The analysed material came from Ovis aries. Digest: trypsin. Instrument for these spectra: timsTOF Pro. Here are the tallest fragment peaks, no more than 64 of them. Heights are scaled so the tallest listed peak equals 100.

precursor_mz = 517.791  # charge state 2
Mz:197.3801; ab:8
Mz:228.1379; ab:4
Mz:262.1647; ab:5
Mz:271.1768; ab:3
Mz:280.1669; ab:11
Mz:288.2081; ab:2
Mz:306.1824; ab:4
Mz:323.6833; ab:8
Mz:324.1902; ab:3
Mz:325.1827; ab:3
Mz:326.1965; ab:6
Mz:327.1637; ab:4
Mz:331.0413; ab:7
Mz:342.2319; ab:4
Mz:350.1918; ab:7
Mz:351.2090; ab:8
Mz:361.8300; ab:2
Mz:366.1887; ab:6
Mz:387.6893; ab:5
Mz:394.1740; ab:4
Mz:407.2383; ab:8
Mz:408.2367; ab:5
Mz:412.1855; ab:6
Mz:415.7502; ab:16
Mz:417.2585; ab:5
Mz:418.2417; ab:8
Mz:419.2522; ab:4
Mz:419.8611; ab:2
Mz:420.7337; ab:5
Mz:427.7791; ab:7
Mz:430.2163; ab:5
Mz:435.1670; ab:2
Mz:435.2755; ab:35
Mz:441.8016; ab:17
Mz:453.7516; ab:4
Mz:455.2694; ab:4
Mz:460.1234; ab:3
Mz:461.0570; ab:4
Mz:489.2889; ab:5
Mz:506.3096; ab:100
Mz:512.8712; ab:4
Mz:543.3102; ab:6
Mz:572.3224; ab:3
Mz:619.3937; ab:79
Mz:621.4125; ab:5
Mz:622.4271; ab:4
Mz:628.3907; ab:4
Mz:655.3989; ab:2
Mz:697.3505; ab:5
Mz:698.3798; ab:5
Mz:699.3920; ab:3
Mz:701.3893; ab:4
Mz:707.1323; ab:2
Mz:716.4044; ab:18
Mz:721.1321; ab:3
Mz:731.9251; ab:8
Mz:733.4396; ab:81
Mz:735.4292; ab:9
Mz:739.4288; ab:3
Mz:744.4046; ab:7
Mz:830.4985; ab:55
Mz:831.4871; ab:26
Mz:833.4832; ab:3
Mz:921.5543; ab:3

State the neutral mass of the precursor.
1033.567 Da, the result of (m/z minus 1.00728) times 2.

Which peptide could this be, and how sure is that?
GFPNLAFIR
ID confidence: confident

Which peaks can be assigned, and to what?
288.2081 -> y2; 435.2755 -> y3; 506.3096 -> y4; 619.3937 -> y5; 733.4396 -> y6; 830.4985 -> y7; 415.7502 -> y7²⁺; 489.2889 -> y8²⁺; 271.1768 -> y2-NH3; 418.2417 -> y3-NH3; 716.4044 -> y6-NH3; 407.2383 -> y7-NH3²⁺; 228.1379 -> int NL

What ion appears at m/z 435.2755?
The peak at m/z 435.2755 is assigned to y3, which represents the last 3 residues (FIR), charge 1+.

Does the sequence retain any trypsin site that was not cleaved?
Zero missed sites.

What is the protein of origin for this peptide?
LRRNT domain-containing protein (JEQ12_003477, A0A835ZZ17), residues 420 to 428 (other genes whose proteins hold it: 1).

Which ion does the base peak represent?
The signal at m/z 506.3096 corresponds to y4, namely the last 4 residues (AFIR), charge 1+.